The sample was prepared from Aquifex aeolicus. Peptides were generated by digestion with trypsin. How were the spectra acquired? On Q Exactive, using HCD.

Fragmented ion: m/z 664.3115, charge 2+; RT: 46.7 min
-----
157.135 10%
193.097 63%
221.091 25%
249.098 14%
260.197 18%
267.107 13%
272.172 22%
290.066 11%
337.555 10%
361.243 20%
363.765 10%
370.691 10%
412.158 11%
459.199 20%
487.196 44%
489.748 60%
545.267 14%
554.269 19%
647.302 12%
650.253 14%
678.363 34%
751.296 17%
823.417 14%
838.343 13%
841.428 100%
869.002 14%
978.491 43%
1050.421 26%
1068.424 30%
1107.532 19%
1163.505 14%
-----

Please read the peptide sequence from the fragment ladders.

For the precursor at m/z 664.3115 in charge state 2+, the neutral mass is 1326.608 Da.

Take water plus a proton (19.018) as the start and read the y series from the C-terminus:
y2 260.197: +241.179 = a gap (could be K + L/I, in either order)
y3 361.243: +101.046 = T
y? 678.363: +317.120 = a gap (could be M + W, in either order)
y? 841.428: +163.065 = Y
y? 978.491: +137.063 = H
y? 1107.532: +129.041 = E
Final y -> MH+: 220.08 = a gap (could be G + Y, in either order)

Reading from the N-terminal end, the b series starts at a proton (1.007):
b2 221.091: +220.084 = a gap (could be G + Y, in either order)
b4 487.196: +266.105 = a gap (could be E + H, in either order)
b5 650.253: +163.057 = Y
b6 751.296: +101.043 = T
b7 838.343: +87.047 = S
b9 1068.424: +230.081 = a gap (could be E + T, in either order)
What is left from the last b ion to MH+ less water: 241.18 = a gap (could be K + L/I, in either order)

Across the two ladders, b 838.343 to the complement of y 361.243: 129.04 = E

Combined: [220.084 Da]EHYTSET[241.179 Da]. These steps give only the mass of each gap.

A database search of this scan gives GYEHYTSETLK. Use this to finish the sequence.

- GY: calculated 220.085, observed 220.084
- LK: calculated 241.179, observed 241.179
Whole peptide: calculated 1326.609 Da, measured 1326.608.

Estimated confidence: 99%
Fragment annotation:
193.097 a2
221.091 b2
249.098 int. EH-H2O
260.197 y2
267.107 int. EH
361.243 y3
459.199 a4
487.196 b4
489.748 y8^2+
545.267 y9-H2O^2+
554.269 y9^2+
650.253 b5
678.363 y6
751.296 b6
823.417 y7-H2O
838.343 b7
841.428 y7
978.491 y8
1050.421 b9-H2O
1068.424 b9
1107.532 y9
1163.505 b10-H2O